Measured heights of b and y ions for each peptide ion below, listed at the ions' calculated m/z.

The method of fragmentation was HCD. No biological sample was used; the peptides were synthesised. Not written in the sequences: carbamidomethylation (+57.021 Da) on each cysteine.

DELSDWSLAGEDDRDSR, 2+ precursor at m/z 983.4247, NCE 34
175.119	202	y1+
245.077	244	b2+
262.151	999	y2+
358.161	83	b3+
377.178	91	y3+
510.721	36	y9++
533.279	143	y4+
560.220	48	b5+
567.263	40	y10++
648.306	130	y5+
703.818	536	y12++
746.299	37	b6+
804.848	38	y14++
861.390	100	y15++
925.911	184	y16++
1203.516	87	b11+
1704.698	194	b15+

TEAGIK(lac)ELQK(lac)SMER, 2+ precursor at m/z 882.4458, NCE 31
175.119	510	y1+
231.098	503	b2+
302.135	225	b3+
304.162	87	y2+
359.156	423	b4+
401.203	6	b7++
435.202	147	y3+
472.240	186	b5+
522.234	499	y4+
646.829	136	y9++
672.356	20	b6+
722.350	384	y5+
731.882	66	y11++
801.399	21	b7+
850.409	369	y6+
963.493	393	y7+
1042.542	21	b9+
1092.535	737	y8+
1242.658	8	b10+
1292.651	999	y9+
1329.690	21	b11+
1405.736	38	y10+
1460.730	5	b12+
1462.757	160	y11+
1533.794	157	y12+

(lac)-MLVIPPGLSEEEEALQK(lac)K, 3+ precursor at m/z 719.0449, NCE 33
147.113	96	y1+
204.069	156	b1+
317.153	991	b2+
347.229	305	y2+
394.729	29	y6++
416.221	478	b3+
475.287	92	y3+
588.372	82	y4+
659.409	82	y5+
765.388	178	y13++
788.451	146	y6+
813.915	999	y14++
917.494	77	y7+
1046.536	47	y8+
1262.611	107	y10+
1529.769	139	y13+

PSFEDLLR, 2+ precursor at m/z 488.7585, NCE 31
175.119	262	y1+
185.092	294	b2+
288.203	52	y2+
332.160	93	b3+
396.716	5	y6++
401.287	232	y3+
440.232	19	y7++
461.203	37	b4+
516.314	161	y4+
576.230	41	b5+
645.357	209	y5+
792.425	541	y6+
802.398	17	b7+
879.457	999	y7+

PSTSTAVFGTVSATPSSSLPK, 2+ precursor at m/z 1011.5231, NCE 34
147.113	138	y1+
185.092	293	b2+
244.166	901	y2+
286.140	262	b3+
357.250	128	y3+
373.172	208	b4+
444.282	112	y4+
474.219	62	b5+
531.314	128	y5+
545.257	530	b6+
616.330	213	y13++
618.346	40	y6+
644.325	306	b7+
715.398	999	y7+
791.393	84	b8+
816.446	289	y8+
848.415	39	b9+
887.483	195	y9+
949.463	39	b10+
974.515	451	y10+
1073.584	194	y11+
1135.563	35	b12+
1174.631	149	y12+
1231.653	571	y13+
1378.721	636	y14+
1477.790	187	y15+
1548.827	122	y16+
1649.875	39	y17+

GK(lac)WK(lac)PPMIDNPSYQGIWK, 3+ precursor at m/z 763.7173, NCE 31
147.113	268	y1+
258.145	999	b2+
322.674	72	b4++
333.192	461	y2+
371.200	112	b5++
419.727	173	b6++
444.224	440	b3+
446.276	7	y3+
485.247	40	b7++
489.756	423	y8++
503.298	312	y4+
604.291	32	y10++
631.356	100	y5+
644.340	338	b4+
741.393	167	b5+
774.879	18	y13++
794.420	219	y6+
823.406	296	y14++
838.446	10	b6+
881.452	227	y7+
923.464	18	y15++
969.486	112	b7+
978.504	656	y8+
1082.570	58	b8+
1092.547	188	y9+
1197.597	29	b9+
1207.574	141	y10+
1311.640	36	b10+
1320.658	41	y11+
1548.752	49	y13+
1645.804	7	y14+

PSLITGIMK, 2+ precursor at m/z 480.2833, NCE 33
147.113	349	y1+
185.092	480	b2+
278.153	517	y2+
298.176	305	b3+
391.237	102	y3+
411.260	64	b4+
448.259	306	y4+
549.307	563	y5+
569.329	138	b6+
662.391	589	y6+
775.475	476	y7+
862.507	999	y8+

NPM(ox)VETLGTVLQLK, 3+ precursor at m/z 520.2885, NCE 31
147.113	891	y1+
212.103	103	b2+
260.197	388	y2+
300.708	67	y5++
359.138	208	b3+
388.255	425	y3+
458.207	497	b4+
501.340	999	y4+
587.249	318	b5+
600.408	367	y5+
688.297	412	b6+
701.456	214	y6+
722.908	45	y13++
758.477	442	y7+
871.561	65	y8+

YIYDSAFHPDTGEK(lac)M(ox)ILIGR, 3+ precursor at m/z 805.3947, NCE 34
175.119	999	y1+
232.140	195	y2+
277.155	413	b2+
345.224	233	y3+
440.218	112	b3+
458.309	211	y4+
1069.515	594	y18++
1205.656	183	y10+
1209.521	166	b10+
1417.736	831	y12+
1554.794	142	y13+

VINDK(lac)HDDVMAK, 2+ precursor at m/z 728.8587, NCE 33
147.113	918	y1+
213.160	328	b2+
218.150	999	y2+
327.203	275	b3+
349.190	386	y3+
442.230	207	b4+
448.259	452	y4+
505.233	123	b8++
508.247	225	y8++
563.286	154	y5+
565.761	125	y9++
622.782	716	y10++
678.313	347	y6+
679.324	315	y11++
779.405	140	b6+
815.372	932	y7+
894.432	142	b7+
1009.458	550	b8+
1015.488	342	y8+
1108.527	547	b9+
1130.515	344	y9+
1239.567	384	b10+
1244.558	956	y10+